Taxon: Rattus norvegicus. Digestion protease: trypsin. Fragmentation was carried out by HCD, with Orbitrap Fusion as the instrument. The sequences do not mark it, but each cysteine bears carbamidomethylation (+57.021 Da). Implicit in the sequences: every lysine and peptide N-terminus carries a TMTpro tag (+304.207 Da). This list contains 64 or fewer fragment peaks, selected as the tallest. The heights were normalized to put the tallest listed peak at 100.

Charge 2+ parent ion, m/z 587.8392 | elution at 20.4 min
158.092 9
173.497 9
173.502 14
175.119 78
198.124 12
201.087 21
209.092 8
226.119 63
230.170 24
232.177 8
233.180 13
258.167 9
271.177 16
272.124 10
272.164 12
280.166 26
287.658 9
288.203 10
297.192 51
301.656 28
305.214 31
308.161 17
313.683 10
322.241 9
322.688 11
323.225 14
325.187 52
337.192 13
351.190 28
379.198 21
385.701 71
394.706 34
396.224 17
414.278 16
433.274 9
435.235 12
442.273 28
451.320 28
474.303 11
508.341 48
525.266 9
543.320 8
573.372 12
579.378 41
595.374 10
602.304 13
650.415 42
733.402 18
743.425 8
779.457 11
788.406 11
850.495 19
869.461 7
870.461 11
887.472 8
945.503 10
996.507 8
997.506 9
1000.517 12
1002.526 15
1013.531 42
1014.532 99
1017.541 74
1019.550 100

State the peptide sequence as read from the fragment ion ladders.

The uncharged mass of the precursor at m/z 587.8392 (2+) is 1173.664 Da.

The y series goes from the C-terminus, and its starting value is water plus a proton (19.018):
y1 175.119: +156.101 = R
y2 288.203: +113.084 = L/I
y4 474.303: +186.100 = possibly S + V (order not shown)
y5 573.372: +99.069 = V
y6 733.402: +160.030 = C(+57.02)
Step from the final y ion to the whole peptide (MH+): 441.27 = H with the terminal +304.21

Beginning at a proton (1.007), read the b ions from the N-terminus:
b1 442.273: +441.266 = H with the terminal +304.21
b2 602.304: +160.031 = C(+57.02)
b4 788.406: +186.102 = possibly S + V (order not shown)
b5 887.472: +99.066 = V
Final b -> MH+ less water: 269.19 = possibly L/I + R (order not shown)

Between the cleavages of b 788.406 and y 474.303, by the precursor mass: 87.03 = S

The matched peptide is HCVSVLR, calculated mass 1173.661 Da. Caveat: nothing in these steps tells L from I.

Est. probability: 0.99
Marked peaks: y1 175.119, b4-18^2+ 385.701, b4^2+ 394.706, tag ion 305.214, b1 442.273, y6 733.402, y2-17 271.177, a1 414.278, b2 602.304, y5 573.372, b5-18^2+ 435.235, b4 788.406, y4 474.303, y2 288.203, y1-17 158.092, b5 887.472, b5-18 869.461